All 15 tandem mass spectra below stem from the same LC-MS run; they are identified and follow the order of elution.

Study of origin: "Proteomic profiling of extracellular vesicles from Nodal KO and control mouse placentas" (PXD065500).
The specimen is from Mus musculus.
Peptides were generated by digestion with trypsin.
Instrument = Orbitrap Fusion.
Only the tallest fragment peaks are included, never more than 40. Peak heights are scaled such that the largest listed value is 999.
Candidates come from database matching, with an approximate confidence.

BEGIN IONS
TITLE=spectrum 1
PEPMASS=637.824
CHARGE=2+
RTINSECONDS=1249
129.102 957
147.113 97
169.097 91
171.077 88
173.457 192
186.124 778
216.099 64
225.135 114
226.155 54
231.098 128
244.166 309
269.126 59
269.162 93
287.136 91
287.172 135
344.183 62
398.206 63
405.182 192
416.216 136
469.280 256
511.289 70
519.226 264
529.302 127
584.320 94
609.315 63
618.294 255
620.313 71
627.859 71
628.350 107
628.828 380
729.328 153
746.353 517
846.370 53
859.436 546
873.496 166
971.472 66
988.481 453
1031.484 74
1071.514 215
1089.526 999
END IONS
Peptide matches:
1. GKTEIQVNC[+58.0055]PK	high
What each peak is:
129.102 → y1-H2O
147.113 → y1
169.097 → b2-NH3
186.124 → b2
226.155 → y2-H2O
231.098 → TE internal
244.166 → y2
269.162 → b3-H2O
287.172 → b3
344.183 → TEI internal
398.206 → b4-H2O
405.182 → y3
416.216 → b4
511.289 → b5-H2O
519.226 → y4
529.302 → b5
609.315 → y10++
618.294 → y5
729.328 → y6-NH3
746.353 → y6
859.436 → y7
988.481 → y8
1031.484 → b9
1071.514 → y9-H2O
1089.526 → y9

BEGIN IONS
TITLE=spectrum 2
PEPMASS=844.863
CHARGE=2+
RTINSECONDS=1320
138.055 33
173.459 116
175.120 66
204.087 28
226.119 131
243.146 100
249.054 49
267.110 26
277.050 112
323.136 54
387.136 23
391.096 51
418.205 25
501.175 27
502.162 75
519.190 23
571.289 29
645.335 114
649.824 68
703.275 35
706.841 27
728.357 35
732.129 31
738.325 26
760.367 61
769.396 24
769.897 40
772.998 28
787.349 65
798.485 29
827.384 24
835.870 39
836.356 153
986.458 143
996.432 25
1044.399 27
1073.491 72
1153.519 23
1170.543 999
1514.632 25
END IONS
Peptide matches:
1. DC[+58.0055]NKPSPEDNIQDR	high
What each peak is:
175.120 → y1
243.146 → NK internal
249.054 → a2
277.050 → b2
391.096 → b3
418.205 → y3
501.175 → b4-H2O
502.162 → b4-NH3
519.190 → b4
645.335 → y5
649.824 → y11++
703.275 → b6
706.841 → y12++
760.367 → y6
787.349 → y13++
836.356 → parent-NH3++
986.458 → y8
1044.399 → b9
1073.491 → y9
1153.519 → y10-NH3
1170.543 → y10

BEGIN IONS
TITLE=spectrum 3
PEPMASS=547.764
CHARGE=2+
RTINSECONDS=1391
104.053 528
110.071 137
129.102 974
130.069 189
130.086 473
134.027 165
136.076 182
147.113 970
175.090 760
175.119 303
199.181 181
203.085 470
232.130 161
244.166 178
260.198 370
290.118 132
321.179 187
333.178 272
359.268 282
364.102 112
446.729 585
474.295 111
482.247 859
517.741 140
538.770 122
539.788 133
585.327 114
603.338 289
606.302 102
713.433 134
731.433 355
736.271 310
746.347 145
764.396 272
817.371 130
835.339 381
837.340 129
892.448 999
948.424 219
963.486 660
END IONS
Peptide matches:
1. MAC[+58.0055]KEDVLK	high
What each peak is:
104.053 → imm(M)
129.102 → y1-H2O
130.086 → y1-NH3
147.113 → y1
175.090 → a2
203.085 → b2
260.198 → y2
290.118 → C[+58.0055]K internal
359.268 → y3
364.102 → b3
446.729 → y7++
474.295 → y4
482.247 → y8++
585.327 → y5-H2O
603.338 → y5
731.433 → y6
736.271 → b6
835.339 → b7
892.448 → y7
948.424 → b8
963.486 → y8

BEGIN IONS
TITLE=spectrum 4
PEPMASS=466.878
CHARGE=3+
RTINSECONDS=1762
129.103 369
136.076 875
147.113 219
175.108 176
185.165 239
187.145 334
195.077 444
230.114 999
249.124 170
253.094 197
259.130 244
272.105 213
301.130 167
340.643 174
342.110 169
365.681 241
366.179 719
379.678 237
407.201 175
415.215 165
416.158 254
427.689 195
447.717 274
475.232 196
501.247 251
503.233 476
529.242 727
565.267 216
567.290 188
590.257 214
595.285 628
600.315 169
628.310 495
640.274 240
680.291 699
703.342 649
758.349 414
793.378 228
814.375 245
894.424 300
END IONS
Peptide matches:
1. NNFETLDEC[+58.0055]KK	high
What each peak is:
129.103 → y1-H2O
147.113 → y1
447.717 → y7++
503.233 → y8-H2O++
565.267 → y4
680.291 → y5
793.378 → y6
894.424 → y7

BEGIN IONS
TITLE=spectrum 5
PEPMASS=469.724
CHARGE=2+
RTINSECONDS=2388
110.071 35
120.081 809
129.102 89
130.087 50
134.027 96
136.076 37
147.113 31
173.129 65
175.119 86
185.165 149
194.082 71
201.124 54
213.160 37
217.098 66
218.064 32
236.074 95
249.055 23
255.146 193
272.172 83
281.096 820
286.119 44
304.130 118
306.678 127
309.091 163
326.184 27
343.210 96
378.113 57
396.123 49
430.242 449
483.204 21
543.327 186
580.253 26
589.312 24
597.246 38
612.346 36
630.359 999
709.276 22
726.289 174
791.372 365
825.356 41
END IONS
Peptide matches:
1. FC[+58.0055]SLSAPR	high
What each peak is:
120.081 → imm(F)
173.129 → SL-CO internal
175.119 → y1
201.124 → SL internal
249.055 → C[+58.0055]S internal
255.146 → y2-NH3
272.172 → y2
281.096 → a2
306.678 → y6-H2O++
309.091 → b2
326.184 → y3-NH3
343.210 → y3
378.113 → b3-H2O
396.123 → b3
430.242 → y4
543.327 → y5
612.346 → y6-H2O
630.359 → y6
791.372 → y7

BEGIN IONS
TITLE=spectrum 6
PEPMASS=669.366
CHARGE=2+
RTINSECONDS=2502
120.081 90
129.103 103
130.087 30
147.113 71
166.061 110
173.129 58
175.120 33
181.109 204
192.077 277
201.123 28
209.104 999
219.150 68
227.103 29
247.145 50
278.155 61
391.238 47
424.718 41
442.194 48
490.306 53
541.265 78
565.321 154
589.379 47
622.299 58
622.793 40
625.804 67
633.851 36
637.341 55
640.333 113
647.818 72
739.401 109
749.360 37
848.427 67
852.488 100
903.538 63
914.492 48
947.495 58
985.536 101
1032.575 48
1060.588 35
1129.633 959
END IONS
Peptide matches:
1. AHPESQVVVLMK	very high
PTMs: none; Explained intensity: 71%
What each peak is:
129.103 → y1-H2O
130.087 → y1-NH3
147.113 → y1
181.109 → a2
209.104 → b2
227.103 → PE internal
278.155 → y2
391.238 → y3
424.718 → b8++
442.194 → PESQ internal
490.306 → y4
541.265 → PESQV internal
565.321 → y10++
589.379 → y5
633.851 → y11++
640.333 → PESQVV internal
749.360 → b7
848.427 → b8
903.538 → y8
947.495 → b9
1032.575 → y9
1060.588 → b10
1129.633 → y10

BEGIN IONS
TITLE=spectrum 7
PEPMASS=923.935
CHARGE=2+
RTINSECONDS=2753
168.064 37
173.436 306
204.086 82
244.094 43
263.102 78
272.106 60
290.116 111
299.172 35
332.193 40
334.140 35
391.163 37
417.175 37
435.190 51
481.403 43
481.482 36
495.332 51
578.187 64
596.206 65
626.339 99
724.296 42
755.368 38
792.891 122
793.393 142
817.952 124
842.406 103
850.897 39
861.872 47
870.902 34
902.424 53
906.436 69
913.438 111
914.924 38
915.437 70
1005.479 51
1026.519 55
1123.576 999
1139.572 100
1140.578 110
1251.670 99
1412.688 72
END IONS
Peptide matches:
1. FDATC[+58.0055]KPLASTTQYSR	high
What each peak is:
263.102 → b2
290.116 → C[+58.0055]K internal
334.140 → b3
391.163 → TC[+58.0055]K internal
417.175 → b4-H2O
435.190 → b4
578.187 → b5-H2O
596.206 → b5
626.339 → y11++
724.296 → b6
755.368 → y6
792.891 → y14++
793.393 → y14++ M+1
842.406 → y7
913.438 → y8
914.924 → parent-H2O++
915.437 → parent-NH3++
1005.479 → b9
1026.519 → y9
1123.576 → y10
1251.670 → y11
1412.688 → y12

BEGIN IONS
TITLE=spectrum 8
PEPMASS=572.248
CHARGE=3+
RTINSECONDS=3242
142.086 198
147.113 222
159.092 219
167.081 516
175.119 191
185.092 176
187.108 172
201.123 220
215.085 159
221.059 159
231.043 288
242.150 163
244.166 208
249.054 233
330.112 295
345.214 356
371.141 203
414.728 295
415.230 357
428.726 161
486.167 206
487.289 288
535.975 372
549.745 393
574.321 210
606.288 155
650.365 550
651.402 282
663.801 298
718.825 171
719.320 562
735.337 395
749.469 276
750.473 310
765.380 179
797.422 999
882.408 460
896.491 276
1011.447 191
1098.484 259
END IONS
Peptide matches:
1. EMQDLSEFC[+58.0055]SDKPK	high
What each peak is:
147.113 → y1
244.166 → y2
371.141 → b3-H2O
486.167 → b4-H2O
487.289 → y4
549.745 → y9++
574.321 → y5
606.288 → y10++
663.801 → y11++
718.825 → y12-H2O++
719.320 → y12-NH3++
735.337 → y6
882.408 → y7
1011.447 → y8
1098.484 → y9

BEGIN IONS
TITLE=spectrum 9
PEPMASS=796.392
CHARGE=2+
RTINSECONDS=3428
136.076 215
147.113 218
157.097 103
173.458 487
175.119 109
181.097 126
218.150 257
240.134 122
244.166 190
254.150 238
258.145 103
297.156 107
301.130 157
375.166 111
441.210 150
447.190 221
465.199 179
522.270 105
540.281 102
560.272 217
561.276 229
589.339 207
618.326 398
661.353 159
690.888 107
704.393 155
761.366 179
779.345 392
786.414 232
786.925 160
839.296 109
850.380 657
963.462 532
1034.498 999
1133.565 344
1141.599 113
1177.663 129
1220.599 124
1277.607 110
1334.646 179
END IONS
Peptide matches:
1. GVTGGSVAIAC[+58.0055]PYNPK	high
What each peak is:
136.076 → imm(Y)
147.113 → y1
157.097 → b2
240.134 → b3-H2O
244.166 → y2
258.145 → b3
297.156 → b4-H2O
375.166 → PYN internal
441.210 → b6-H2O
540.281 → b7-H2O
618.326 → y5
779.345 → y6
850.380 → y7
963.462 → y8
1034.498 → y9
1133.565 → y10
1220.599 → y11
1277.607 → y12
1334.646 → y13

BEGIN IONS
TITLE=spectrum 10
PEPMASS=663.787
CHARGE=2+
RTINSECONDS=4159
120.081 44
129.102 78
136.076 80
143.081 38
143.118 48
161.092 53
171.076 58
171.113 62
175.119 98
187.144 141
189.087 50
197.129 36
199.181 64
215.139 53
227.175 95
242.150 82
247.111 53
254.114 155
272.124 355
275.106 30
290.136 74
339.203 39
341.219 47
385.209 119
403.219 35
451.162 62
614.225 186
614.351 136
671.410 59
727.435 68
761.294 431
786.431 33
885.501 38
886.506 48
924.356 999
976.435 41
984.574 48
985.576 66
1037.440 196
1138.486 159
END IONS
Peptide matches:
1. STTIYFYC[+58.0055]DR	high
What each peak is:
120.081 → imm(F)
136.076 → imm(Y)
161.092 → a2
171.076 → b2-H2O
175.119 → y1
187.144 → TI-CO internal
189.087 → b2
197.129 → TI-H2O internal
215.139 → TI internal
272.124 → b3-H2O
290.136 → b3
385.209 → b4-H2O
403.219 → b4
451.162 → y3
614.225 → y4
761.294 → y5
924.356 → y6
1037.440 → b8
1138.486 → y8

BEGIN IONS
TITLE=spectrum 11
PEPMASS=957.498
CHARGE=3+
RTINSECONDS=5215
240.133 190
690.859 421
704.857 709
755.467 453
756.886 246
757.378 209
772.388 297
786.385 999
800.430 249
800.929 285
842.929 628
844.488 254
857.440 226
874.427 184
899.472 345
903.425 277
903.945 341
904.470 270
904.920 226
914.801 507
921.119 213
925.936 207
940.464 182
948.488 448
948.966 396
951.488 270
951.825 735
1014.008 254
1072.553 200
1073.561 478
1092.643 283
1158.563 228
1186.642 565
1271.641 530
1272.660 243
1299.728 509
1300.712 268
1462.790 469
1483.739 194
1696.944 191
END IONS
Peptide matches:
1. LRC[+58.0055]EQTLAVQAHYILNDEAVLERK	high
What each peak is:
704.857 → b12++
786.385 → b13++
800.430 → y13++
800.929 → y13++ M+1
842.929 → b14++
844.488 → y7
899.472 → b15++
951.488 → parent-H2O+++
951.825 → parent-NH3+++
1014.008 → b17++
1072.553 → b9
1073.561 → y9
1186.642 → y10
1271.641 → b11
1272.660 → b11 M+1
1299.728 → y11
1300.712 → y11 M+1
1462.790 → y12

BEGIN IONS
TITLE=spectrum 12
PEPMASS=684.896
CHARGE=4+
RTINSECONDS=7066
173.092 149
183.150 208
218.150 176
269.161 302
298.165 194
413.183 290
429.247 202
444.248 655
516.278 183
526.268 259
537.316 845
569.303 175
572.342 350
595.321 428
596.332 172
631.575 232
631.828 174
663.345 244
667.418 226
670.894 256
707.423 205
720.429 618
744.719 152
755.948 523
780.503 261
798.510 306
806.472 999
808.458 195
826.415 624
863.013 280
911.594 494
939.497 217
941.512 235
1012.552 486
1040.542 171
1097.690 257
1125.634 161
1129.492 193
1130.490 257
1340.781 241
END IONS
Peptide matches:
1. VKAAPLSLC[+58.0055]ALTAVDQSVLLLKPEAK	high
What each peak is:
173.092 → TA internal
218.150 → y2
444.248 → y4
572.342 → y5
667.418 → b7
670.894 → y12++
720.429 → y13++
755.948 → y14++
780.503 → b8
798.510 → y7
806.472 → y15++
863.013 → y16++
911.594 → y8
941.512 → b9
1012.552 → b10
1097.690 → y10
1125.634 → b11
1340.781 → y12

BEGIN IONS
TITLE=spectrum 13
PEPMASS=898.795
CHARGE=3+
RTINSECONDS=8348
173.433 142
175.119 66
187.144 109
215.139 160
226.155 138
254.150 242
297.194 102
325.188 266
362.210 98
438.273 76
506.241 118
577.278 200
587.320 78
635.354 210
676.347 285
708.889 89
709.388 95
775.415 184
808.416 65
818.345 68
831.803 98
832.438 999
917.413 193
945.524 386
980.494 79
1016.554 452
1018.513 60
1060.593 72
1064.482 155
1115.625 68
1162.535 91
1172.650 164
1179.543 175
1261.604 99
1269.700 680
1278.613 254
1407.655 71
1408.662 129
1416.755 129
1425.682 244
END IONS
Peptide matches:
1. TLFPGQGNNSYVFPGVALGVVAC[+58.0055]GLR	high
What each peak is:
175.119 → y1
187.144 → a2
215.139 → b2
254.150 → PGV internal
325.188 → PGVA internal
362.210 → b3
438.273 → PGVAL internal
506.241 → y4
577.278 → y5
635.354 → y13++
676.347 → y6
708.889 → y14++
709.388 → y14++ M+1
775.415 → y7
832.438 → y8
945.524 → y9
1016.554 → y10
1115.625 → y11
1172.650 → y12
1179.543 → b11
1269.700 → y13
1278.613 → b12
1407.655 → b13-H2O
1408.662 → b13-NH3
1416.755 → y14
1425.682 → b13

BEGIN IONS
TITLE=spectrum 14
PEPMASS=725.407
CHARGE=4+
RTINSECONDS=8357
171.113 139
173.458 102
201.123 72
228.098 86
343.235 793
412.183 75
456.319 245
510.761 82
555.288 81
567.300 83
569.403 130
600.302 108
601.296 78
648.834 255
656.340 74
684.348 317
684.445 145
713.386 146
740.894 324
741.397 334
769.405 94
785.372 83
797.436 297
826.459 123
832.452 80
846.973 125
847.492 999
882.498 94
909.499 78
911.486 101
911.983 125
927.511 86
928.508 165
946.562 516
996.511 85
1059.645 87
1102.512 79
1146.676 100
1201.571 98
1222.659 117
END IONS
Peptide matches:
1. AVDQSVLLTKPEAELSASLVYDLLPVK	very high
PTMs: none; Explained intensity: 60%
What each peak is:
171.113 → b2
201.123 → LS internal
343.235 → y3
456.319 → y4
569.403 → y5
600.302 → b6
601.296 → b6 M+1
713.386 → b7
741.397 → b14++
826.459 → b8
832.452 → b16-H2O++
847.492 → y7
909.499 → b9-H2O
911.486 → b18-H2O++
911.983 → b18-NH3++
927.511 → b9
946.562 → y8
1059.645 → y9
1146.676 → y10

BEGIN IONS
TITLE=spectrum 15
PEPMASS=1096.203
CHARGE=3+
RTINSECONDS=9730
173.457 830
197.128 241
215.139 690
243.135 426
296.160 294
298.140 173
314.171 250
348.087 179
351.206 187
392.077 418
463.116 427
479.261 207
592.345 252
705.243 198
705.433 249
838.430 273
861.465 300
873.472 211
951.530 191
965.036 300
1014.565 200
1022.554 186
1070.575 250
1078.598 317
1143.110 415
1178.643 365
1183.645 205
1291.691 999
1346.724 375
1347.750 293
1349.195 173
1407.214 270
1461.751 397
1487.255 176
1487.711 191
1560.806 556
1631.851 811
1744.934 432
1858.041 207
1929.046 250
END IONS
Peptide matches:
1. ELAC[+58.0055]DDPEAEQVALLAVDYLNNHLLQGFK	high
What each peak is:
215.139 → a2
243.135 → b2
296.160 → b3-H2O
298.140 → PEA internal
314.171 → b3
348.087 → AC[+58.0055]D internal
351.206 → y3
392.077 → C[+58.0055]DD internal
463.116 → AC[+58.0055]DD internal
479.261 → y4
592.345 → y5
705.243 → b6
705.433 → y6
965.036 → y17++
1014.565 → y18++
1070.575 → y9
1078.598 → y19++
1143.110 → y20++
1178.643 → y21++
1183.645 → y10
1291.691 → y23++
1346.724 → y11
1349.195 → y24++
1461.751 → y12
1560.806 → y13
1631.851 → y14
1744.934 → y15
1858.041 → y16
1929.046 → y17